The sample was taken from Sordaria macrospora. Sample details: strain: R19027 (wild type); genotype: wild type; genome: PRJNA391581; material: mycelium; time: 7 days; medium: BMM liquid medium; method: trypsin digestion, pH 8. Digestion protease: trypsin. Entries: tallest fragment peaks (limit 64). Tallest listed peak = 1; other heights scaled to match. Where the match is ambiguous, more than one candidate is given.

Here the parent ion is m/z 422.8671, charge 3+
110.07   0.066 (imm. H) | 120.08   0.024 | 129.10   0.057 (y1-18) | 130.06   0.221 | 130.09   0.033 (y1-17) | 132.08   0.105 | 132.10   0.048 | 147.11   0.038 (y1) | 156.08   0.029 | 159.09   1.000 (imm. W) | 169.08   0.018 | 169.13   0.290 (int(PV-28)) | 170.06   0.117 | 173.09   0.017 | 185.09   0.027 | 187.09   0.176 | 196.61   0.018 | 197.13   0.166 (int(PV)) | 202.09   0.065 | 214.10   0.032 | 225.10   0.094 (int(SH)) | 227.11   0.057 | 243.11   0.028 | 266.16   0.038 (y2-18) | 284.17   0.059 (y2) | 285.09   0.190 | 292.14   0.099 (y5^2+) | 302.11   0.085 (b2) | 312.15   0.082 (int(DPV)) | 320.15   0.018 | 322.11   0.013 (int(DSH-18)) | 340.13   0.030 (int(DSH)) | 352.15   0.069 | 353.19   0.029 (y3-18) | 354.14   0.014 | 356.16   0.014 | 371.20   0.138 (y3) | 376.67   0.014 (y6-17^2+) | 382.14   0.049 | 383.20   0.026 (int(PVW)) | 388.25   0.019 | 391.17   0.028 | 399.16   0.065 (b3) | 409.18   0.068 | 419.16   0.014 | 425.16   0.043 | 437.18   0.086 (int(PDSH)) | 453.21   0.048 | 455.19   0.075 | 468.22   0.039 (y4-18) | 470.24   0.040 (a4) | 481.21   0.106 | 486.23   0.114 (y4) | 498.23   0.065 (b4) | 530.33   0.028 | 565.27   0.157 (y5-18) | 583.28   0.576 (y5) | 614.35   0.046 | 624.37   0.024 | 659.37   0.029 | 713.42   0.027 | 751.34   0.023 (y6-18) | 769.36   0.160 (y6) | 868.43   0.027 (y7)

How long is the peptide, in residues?
10 residues in total.

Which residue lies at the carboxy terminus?
Residue: lysine (K).

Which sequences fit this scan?
WDPVWPDSHK
Confidence: firm

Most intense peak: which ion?
m/z 159.09 is labelled imm. W, which refers to the immonium ion of tryptophan.

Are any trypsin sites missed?
No site was missed.

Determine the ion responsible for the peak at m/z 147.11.
The ion y1 gives the peak at m/z 147.11; it corresponds to the last residue (K), charge 1+.